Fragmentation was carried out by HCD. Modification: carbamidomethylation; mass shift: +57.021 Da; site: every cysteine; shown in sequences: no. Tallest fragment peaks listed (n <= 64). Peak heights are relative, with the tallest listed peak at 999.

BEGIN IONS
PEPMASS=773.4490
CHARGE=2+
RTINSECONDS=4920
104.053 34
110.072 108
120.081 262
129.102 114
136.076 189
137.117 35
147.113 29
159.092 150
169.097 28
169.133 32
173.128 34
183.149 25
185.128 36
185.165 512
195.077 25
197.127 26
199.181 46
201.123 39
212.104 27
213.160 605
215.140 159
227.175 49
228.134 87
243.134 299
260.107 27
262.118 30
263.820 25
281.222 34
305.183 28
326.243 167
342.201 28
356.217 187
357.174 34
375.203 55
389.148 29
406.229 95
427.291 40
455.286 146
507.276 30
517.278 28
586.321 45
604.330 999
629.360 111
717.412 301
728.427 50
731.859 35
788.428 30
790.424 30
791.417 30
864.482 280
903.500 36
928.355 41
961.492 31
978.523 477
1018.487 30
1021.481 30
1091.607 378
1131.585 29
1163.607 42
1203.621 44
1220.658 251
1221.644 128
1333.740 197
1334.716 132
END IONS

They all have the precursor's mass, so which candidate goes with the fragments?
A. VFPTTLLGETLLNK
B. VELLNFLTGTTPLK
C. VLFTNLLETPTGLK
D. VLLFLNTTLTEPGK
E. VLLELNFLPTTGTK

E.

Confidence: very high, 99%
Labelled peaks: 120.081 -> immonium F, 129.102 -> y_1-H2O, 147.113 -> y_1, 185.165 -> a_2, 199.181 -> LL-CO internal, 213.160 -> b_2, 215.140 -> LE-CO internal, 227.175 -> LL internal, 228.134 -> LN internal, 243.134 -> LE internal, 262.118 -> NF internal, 305.183 -> y_3, 326.243 -> b_3, 356.217 -> LLE internal, 357.174 -> ELN internal, 375.203 -> LNF internal, 406.229 -> y_4, 427.291 -> a_4, 455.286 -> b_4, 507.276 -> y_5, 586.321 -> y_6-H2O, 604.330 -> y_6, 717.412 -> y_7, 864.482 -> y_8, 961.492 -> y_9-NH3, 978.523 -> y_9, 1091.607 -> y_10, 1203.621 -> y_11-NH3, 1220.658 -> y_11, 1333.740 -> y_12